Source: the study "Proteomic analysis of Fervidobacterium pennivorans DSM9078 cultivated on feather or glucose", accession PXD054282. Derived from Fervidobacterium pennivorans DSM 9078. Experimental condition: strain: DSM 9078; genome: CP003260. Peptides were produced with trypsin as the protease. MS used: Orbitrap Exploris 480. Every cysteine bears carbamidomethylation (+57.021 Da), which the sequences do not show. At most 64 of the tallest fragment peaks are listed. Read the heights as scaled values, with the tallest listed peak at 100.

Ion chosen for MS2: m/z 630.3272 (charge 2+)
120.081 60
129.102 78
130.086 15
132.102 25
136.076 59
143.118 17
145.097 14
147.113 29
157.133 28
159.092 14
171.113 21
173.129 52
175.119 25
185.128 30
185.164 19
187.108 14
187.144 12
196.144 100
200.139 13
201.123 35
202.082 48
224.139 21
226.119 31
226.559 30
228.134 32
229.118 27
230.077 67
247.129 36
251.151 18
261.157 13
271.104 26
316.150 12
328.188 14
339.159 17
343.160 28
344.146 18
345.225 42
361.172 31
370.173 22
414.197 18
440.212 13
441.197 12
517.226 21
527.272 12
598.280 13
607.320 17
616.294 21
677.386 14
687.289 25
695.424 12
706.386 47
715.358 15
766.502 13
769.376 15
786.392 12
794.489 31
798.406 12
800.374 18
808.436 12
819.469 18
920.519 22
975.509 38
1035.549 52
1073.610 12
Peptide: NSSVEVVAINDL
Est. probability: 99%
Runners-up: none
Mods: none
Monoisotopic mass: 1258.6405 Da
Precursor error: -0.5 ppm
Protein: Glyceraldehyde-3-phosphate dehydrogenase (Ferpe_0274, H9UA72)
Protein positions: 23-34
Taxon: Fervidobacterium pennivorans
Peptide ends: one end was not made by the enzyme
Ions assigned: b2 (202.082); y2 (247.129); y3 (361.172); y3-18 (343.160); y2-18 (229.118); b3-18 (271.104); y1 (132.102); b4-18 (370.173); b5 (517.226); b6 (616.294); int AIND (414.197); y3-17 (344.146); b8-17 (769.376); b7 (715.358); int VEV (328.188); b6-18 (598.280); b8 (786.392); int SVE (316.150)